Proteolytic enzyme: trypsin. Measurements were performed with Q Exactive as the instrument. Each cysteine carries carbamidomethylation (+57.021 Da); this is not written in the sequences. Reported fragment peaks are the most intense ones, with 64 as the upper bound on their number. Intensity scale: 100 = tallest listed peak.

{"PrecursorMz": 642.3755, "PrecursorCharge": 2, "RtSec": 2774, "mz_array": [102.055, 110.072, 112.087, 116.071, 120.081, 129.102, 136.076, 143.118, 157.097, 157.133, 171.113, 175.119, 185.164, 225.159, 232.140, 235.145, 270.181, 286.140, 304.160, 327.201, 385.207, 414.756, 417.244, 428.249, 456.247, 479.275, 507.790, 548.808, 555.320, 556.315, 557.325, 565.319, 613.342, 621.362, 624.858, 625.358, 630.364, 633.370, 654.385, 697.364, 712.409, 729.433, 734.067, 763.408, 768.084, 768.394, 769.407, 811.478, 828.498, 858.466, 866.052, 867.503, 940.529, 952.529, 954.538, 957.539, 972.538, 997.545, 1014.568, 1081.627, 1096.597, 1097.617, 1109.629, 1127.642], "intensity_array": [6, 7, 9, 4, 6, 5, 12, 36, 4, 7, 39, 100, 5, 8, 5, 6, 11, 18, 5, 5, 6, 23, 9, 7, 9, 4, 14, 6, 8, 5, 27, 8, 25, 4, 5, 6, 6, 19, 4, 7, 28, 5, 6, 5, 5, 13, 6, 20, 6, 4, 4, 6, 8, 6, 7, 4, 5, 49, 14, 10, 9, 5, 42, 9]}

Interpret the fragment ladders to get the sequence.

The 2+ precursor ion, m/z 642.3755, has neutral mass 1282.736 Da.

The y ions, taken from the C-terminus, build up from water plus a proton (19.018):
y1 175.119: +156.101 = R
y2 304.160: +129.041 = E
y3 417.244: +113.084 = L/I
y5 630.364: +213.120 = tentatively G + R, or N + V, order unknown
y6 729.433: +99.069 = V
y7 828.498: +99.065 = V
y8 957.539: +129.041 = E
y9 1014.568: +57.029 = G
How far from the last y ion to MH+? 269.18 = tentatively L/I + R, order unknown

b fragments, read from the N-terminus, starting with one proton (1.007):
b2 171.113: +170.106 = tentatively A + V, or G + L/I, order unknown
b3 270.181: +99.068 = V
b4 327.201: +57.020 = G
b5 456.247: +129.046 = E
b6 555.320: +99.073 = V
b7 654.385: +99.065 = V
b9 867.503: +213.118 = tentatively G + R, or N + V, order unknown
b11 1109.629: +242.126 = tentatively E + L/I, or K + N, order unknown
Subtracting water and the last b ion from MH+: 156.10 = R

Putting the steps together: (170.106 Da)VGEVV(213.118 Da)LER. This is not a full sequence. L is written for L/I.

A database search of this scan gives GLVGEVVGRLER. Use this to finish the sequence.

GL accounts for the 170.106 gap (calc. 170.106).
GR accounts for the 213.118 gap (calc. 213.123).
Calculated mass 1282.736 Da; observed 1282.736 Da.

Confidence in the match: secure, 99%
Peak labels: 175.119 y1, 997.545 y9-NH3, 1109.629 b11, 171.113 b2, 143.118 a2, 712.409 y6-NH3, 557.325 y10²⁺, 613.342 y5-NH3, 414.756 y7²⁺, 811.478 y7-NH3, 633.370 parent-H2O²⁺, 286.140 internal-VGE, 1014.568 y9, 507.790 y9²⁺, 270.181 b3, 1096.597 y10-NH3, 112.087 imm R-NH3, 417.244 y3, 456.247 b5, 940.529 y8-NH3, 555.320 b6, 428.249 a5, 385.207 internal-VGEV, 548.808 y10-NH3²⁺, 828.498 y7, 867.503 b9, 102.055 imm E, 630.364 y5, 729.433 y6, 304.160 y2, 129.102 internal-VG-CO, 327.201 b4, 556.315 y4-NH3, 157.097 internal-VG, 957.539 y8, 654.385 b7, 479.275 y8²⁺